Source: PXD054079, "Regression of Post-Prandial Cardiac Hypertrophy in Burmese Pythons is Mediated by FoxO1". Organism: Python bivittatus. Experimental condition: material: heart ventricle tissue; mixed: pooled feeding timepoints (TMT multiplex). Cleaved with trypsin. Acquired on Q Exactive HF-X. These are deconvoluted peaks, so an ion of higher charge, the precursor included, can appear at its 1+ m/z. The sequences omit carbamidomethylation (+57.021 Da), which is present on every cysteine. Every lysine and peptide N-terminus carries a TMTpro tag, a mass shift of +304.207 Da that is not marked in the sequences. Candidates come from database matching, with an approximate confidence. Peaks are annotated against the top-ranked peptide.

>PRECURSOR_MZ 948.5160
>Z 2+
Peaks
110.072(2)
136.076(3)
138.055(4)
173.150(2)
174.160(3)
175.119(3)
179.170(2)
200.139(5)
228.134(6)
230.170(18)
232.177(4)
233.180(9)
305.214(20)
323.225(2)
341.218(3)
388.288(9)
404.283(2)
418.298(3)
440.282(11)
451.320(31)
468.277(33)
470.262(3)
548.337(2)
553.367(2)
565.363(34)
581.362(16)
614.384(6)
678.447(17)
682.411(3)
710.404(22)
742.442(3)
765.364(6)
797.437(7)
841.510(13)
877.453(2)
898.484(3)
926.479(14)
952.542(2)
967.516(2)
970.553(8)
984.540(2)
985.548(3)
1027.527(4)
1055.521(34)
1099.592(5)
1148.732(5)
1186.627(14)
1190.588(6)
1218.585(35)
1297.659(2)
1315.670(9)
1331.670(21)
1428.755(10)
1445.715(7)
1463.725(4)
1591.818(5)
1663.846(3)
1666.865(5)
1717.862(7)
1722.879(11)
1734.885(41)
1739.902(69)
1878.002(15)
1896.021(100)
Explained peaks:
| m/z | ion |
|---|---|
| 451.320 | y1 +K |
| 565.363 | y2 +N |
| 678.447 | y3 +I |
| 841.510 | y4 +Y |
| 970.553 | y5 +E |
| 1099.592 | y6 +E |
| 1186.627 | y7 +S |
| 1315.670 | y8 +E |
| 1428.755 | y9 +L |
| 468.277 | b1 +Y |
| 581.362 | b2 +L |
| 710.404 | b3 +E |
| 797.437 | b4 +S |
| 926.479 | b5 +E |
| 1055.521 | b6 +E |
| 1218.585 | b7 +Y |
| 1331.670 | b8 +I |
| 1445.715 | b9 +N |
| 548.337 | y2-NH3 |
| 952.542 | y5-H2O |
| 1297.659 | y8-H2O |
| 440.282 | a1 |
| 553.367 | a2 |
| 682.411 | a3 |
| 898.484 | a5 |
| 1027.527 | a6 |
| 1190.588 | a7 |
| 1896.021 | p |
| 200.139 | int. IN-CO |
| 228.134 | int. IN |
| 136.076 | imm Y |
| 305.214 | intact tag |
Interpretation: YLESEEYINK (99%)
PTMs: only the fixed ones; Share of listed intensity explained: 66%; Bond coverage: 9 of 9; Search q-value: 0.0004; Source protein: Small ribosomal subunit protein mS40 (MRPS18B, A0A9F2R9H2); Protein's organism: Python bivittatus; Measured neutral mass: 1895.017 Da; Order not fixed by the main ion series: none